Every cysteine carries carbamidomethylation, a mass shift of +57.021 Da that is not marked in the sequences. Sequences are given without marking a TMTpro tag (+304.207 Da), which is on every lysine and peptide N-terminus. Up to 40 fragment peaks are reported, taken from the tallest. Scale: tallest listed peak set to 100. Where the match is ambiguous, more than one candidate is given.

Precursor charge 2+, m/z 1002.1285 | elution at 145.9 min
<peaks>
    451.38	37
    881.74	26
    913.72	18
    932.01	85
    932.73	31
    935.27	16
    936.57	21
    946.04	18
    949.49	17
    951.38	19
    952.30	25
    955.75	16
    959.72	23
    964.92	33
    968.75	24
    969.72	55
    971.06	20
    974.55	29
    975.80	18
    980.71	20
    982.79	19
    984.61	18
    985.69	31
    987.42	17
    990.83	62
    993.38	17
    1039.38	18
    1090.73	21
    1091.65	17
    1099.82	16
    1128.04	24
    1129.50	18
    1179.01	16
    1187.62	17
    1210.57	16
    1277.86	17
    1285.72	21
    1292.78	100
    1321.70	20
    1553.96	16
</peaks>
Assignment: TAPLLLSYYLIK
Chance of being right: 60%
Alternative assignments: none close
Precursor neutral mass: 2002.242 Da
Peaks accounted for:
<peaks>
    451.38	37 <y1+>
    881.74	26 <?>
    913.72	18 <b6+>
    932.01	85 <?>
    932.73	31 <?>
    935.27	16 <?>
    936.57	21 <?>
    946.04	18 <?>
    949.49	17 <?>
    951.38	19 <?>
    952.30	25 <?>
    955.75	16 <?>
    959.72	23 <?>
    964.92	33 <?>
    968.75	24 <?>
    969.72	55 <?>
    971.06	20 <?>
    974.55	29 <?>
    975.80	18 <?>
    980.71	20 <?>
    982.79	19 <b7-H2O+>
    984.61	18 <?>
    985.69	31 <y5-H2O+>
    987.42	17 <?>
    990.83	62 <?>
    993.38	17 <precursor-H2O++>
    1039.38	18 <?>
    1090.73	21 <y6+>
    1091.65	17 <y6+ iso1>
    1099.82	16 <?>
    1128.04	24 <?>
    1129.50	18 <?>
    1179.01	16 <?>
    1187.62	17 <?>
    1210.57	16 <?>
    1277.86	17 <?>
    1285.72	21 <?>
    1292.78	100 <?>
    1321.70	20 <?>
    1553.96	16 <?>
</peaks>

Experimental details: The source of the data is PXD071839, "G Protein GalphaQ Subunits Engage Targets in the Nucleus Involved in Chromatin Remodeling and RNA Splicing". The biological source of the sample is Homo sapiens. Digestion was done with trypsin. For these measurements the instrument was Orbitrap Fusion and fragmentation was done by CID. The fragment scans are low resolution (about ±0.5 m/z).